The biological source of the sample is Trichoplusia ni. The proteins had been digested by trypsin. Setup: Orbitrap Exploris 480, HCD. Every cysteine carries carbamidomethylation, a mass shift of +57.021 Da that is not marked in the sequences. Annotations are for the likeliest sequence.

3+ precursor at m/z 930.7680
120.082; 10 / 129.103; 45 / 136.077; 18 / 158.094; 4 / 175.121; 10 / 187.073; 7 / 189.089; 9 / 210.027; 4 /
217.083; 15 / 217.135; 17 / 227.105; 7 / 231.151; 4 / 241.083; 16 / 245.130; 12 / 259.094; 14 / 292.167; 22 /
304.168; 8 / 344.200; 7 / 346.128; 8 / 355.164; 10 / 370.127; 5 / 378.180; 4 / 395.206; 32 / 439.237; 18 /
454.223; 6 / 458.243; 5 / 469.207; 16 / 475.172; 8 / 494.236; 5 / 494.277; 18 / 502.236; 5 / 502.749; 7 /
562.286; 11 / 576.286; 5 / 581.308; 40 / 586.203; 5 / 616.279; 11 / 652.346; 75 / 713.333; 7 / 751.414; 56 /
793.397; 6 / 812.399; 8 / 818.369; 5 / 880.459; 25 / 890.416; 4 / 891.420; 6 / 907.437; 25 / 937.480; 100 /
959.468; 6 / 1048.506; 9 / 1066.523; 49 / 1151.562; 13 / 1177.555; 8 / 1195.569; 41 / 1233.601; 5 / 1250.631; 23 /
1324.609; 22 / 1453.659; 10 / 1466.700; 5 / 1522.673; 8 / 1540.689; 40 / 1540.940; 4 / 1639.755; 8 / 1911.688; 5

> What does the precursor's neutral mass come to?
First m/z − 1.00728, then × 3: 2789.282 Da.

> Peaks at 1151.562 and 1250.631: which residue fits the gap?
Gap of 99.069 observed, consistent with residue mass 99.068 for valine (V).

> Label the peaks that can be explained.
{"y1 +R": 175.121, "y3 +GY": 395.206, "y4 +V": 494.277, "y5 +S": 581.308, "y6 +A": 652.346, "y7 +V": 751.414, "y8 +E": 880.459, "y9 +G": 937.480, "y10 +E": 1066.523, "y11 +E": 1195.569, "y12 +E": 1324.609, "y13 +E": 1453.659, "y14 +S": 1540.689, "y15 +V": 1639.755, "b2 +YK": 292.167, "b3 +F": 439.237, "b6 +PEQ": 793.397, "b7 +N": 907.437, "b7^2+": 454.223, "b8^2+ +P": 502.749, "b9 +F": 1151.562, "b9^2+": 576.286, "b10 +V": 1250.631, "b12 +SE": 1466.700, "y1-17": 158.094, "y3-17": 378.180, "y10-18": 1048.506, "y11-18": 1177.555, "y14-18": 1522.673, "b7-17": 890.416, "b8-17^2+": 494.236, "b10-17": 1233.601, "internal EG": 187.073, "internal SE-28": 189.089, "internal SE": 217.083, "internal FP-28": 217.135, "internal PE": 227.105, "internal EE-18": 241.083, "internal FP": 245.130, "internal EE": 259.094, "internal PFV": 344.200, "internal SEE": 346.128, "internal PEQ": 355.164, "internal NPFV": 458.243, "internal PEQN": 469.207, "internal SEEE": 475.172, "internal FPEQ": 502.236, "internal PEQNPF": 713.333, "immonium F": 120.082, "immonium Y": 136.077}

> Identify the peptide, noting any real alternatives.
{"YKFPEQNPFVSEEEEGEVASVGYR": "98%"}

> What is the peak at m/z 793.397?
The signal at m/z 793.397 corresponds to b6, namely the first 6 residues (YKFPEQ), charge 1+.